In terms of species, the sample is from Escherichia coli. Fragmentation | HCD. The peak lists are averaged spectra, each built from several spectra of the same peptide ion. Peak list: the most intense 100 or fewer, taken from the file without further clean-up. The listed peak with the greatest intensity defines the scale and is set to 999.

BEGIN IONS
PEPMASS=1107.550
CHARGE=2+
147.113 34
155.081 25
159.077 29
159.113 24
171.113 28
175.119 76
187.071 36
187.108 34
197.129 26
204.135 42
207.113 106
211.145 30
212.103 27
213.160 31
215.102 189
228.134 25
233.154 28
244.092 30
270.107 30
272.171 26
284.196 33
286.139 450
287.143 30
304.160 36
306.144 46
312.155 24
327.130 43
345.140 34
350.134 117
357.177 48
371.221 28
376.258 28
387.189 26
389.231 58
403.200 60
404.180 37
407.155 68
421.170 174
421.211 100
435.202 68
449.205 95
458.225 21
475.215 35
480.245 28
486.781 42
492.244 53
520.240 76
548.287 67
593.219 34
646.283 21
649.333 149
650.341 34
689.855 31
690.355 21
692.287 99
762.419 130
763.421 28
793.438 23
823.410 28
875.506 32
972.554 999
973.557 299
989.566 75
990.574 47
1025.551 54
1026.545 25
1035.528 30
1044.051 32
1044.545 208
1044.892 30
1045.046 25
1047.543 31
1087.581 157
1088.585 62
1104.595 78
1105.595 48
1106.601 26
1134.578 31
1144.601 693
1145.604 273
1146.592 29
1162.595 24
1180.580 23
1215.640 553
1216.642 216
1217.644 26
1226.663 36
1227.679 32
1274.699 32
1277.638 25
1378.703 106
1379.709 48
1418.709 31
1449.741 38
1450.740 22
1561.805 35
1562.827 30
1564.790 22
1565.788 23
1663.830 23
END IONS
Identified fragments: 175.12 [y1 +R], 304.16 [y2 +E], 435.20 [y3 +M], 548.29 [y4 +L], 649.33 [y5 +T], 762.42 [y6 +L], 875.51 [y7 +I], 972.55 [y8 +P], 1087.58 [y9 +D], 1144.60 [y10 +G], 1215.64 [y11 +A], 1378.70 [y12 +Y], 689.86 [y12^2], 1449.74 [y13 +A], 1663.83 [y15 +VD], 823.41 [y15-H2O^2], 159.08 [DA-CO internal], 187.07 [DA internal], 187.11 [VD-CO internal], 211.15 [PI internal], 215.10 [VD internal], 244.09 [AGD internal], 270.11 [GDP internal], 286.14 [VDA internal], 306.14 [AYA internal], 350.13 [DAY internal], 407.16 [YAGD internal], 421.17 [DAYA internal], 449.21 [VDAY internal], 475.22 [TLME internal], 287.14 [VDA internal isotope], 650.34 [y5 isotope], 690.36 [y12^2 isotope], 763.42 [y6 isotope], 973.56 [y8 isotope], 1088.59 [y9 isotope], 1145.60 [y10 isotope], 1146.59 [y10 2nd isotope], 1216.64 [y11 isotope], 1217.64 [y11 2nd isotope], 1379.71 [y12 isotope], 1450.74 [y13 isotope]
Ranked matches: {"M(ox)FQKVDAYAGDPILTLMER": "firm"}
PTMs: oxidation on M1
Formula: C98H156N24O30S2
Intensity explained: 70%
Source protein: Aromatic-amino-acid aminotransferase (tyrB, P04693)
Position in protein: 1-19